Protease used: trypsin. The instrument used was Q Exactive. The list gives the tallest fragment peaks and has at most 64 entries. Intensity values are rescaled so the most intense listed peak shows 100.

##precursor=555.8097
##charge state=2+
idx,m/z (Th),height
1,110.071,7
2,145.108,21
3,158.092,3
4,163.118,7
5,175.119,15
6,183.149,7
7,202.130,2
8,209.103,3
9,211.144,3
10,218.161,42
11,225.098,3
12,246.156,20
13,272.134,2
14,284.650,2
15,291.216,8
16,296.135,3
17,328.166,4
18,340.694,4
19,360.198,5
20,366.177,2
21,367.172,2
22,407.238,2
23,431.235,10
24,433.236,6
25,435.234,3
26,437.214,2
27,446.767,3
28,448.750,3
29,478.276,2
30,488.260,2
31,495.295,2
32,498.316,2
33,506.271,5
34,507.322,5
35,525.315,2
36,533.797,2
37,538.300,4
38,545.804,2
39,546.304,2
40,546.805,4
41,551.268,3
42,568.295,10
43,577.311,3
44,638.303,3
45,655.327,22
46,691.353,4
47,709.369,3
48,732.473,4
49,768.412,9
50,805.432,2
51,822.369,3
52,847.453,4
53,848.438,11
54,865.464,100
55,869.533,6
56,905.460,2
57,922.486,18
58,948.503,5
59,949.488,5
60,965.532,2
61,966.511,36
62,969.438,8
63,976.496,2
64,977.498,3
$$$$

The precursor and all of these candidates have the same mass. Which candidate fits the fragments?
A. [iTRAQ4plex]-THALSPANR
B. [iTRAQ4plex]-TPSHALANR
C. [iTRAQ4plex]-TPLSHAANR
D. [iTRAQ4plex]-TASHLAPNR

Answer: C, [iTRAQ4plex]-TPLSHAANR. Count the b and y ions that match: 5 for A, 6 for B, 12 for C and 4 for D.

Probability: 0.99
Peak identities: y1 at 175.12, y3 at 360.20, y4 at 431.24, y5 at 568.30, y5++ at 284.65, y6 at 655.33, y6++ at 328.17, y7 at 768.41, y8 at 865.46, y8++ at 433.24, b1 at 246.16, b5++ at 340.69, y1-NH3 at 158.09, y2-NH3 at 272.13, y5-NH3 at 551.27, y6-NH3 at 638.30, y8-H2O at 847.45, y8-NH3 at 848.44, b4-H2O at 525.32, a1 at 218.16, precursor-H2O++ at 546.81, internal PL-CO at 183.15, internal HA at 209.10, internal PL at 211.14, internal SH at 225.10, internal SHA at 296.14, internal SHAA at 367.17, internal PLSH at 435.23, internal PLSHA at 506.27, internal PLSHAA at 577.31, imm. H at 110.07, intact tag at 145.11